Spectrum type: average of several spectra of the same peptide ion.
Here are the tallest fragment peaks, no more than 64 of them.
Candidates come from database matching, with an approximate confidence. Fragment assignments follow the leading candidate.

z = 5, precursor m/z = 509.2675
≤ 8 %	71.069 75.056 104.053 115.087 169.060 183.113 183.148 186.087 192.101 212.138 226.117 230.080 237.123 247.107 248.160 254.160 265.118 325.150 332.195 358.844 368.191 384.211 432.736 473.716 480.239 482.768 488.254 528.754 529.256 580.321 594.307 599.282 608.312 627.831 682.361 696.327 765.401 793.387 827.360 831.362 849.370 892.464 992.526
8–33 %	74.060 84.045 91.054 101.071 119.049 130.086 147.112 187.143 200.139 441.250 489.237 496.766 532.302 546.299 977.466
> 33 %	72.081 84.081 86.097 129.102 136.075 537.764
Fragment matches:
72.081 V immonium
74.060 y1^2+
84.045 E-H2O immonium
84.081 K-NH3 immonium
86.097 L/I immonium
101.071 Q immonium
104.053 M immonium
129.102 y1-H2O
130.086 y1-NH3
136.075 Y immonium
147.112 y1
183.113 b2-NH3
186.087 int. GQ
200.139 b2
226.117 int. QP
237.123 int. YT-CO
247.107 int. YT-H2O
248.160 y2
254.160 int. PR
265.118 int. YT
358.844 y9^3+
368.191 b4-NH3
384.211 b7^2+
432.736 b8^2+
488.254 b9-NH3^2+
489.237 y8^2+
496.766 b9^2+
528.754 y9-H2O^2+
529.256 y9-NH3^2+
537.764 y9^2+
546.299 b10^2+
594.307 y10^2+
599.282 int. PSREE
608.312 int. PREPQ
627.831 b11^2+
696.327 int. PPSREE
793.387 y6
977.466 y8
992.526 b9
Match: AKGQPREPQVYTLPPSREEMTK
Confidence: 0.99
Formula: C110H180N32O35S | Calculated mass: 2541.3010 Da | Matched intensity: 81% | Bond coverage: 12 of 21 | Residues whose order the peaks leave open: A1-K2, G3-E7, P15-S16, R17-M20

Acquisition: Fragment ions were generated by HCD.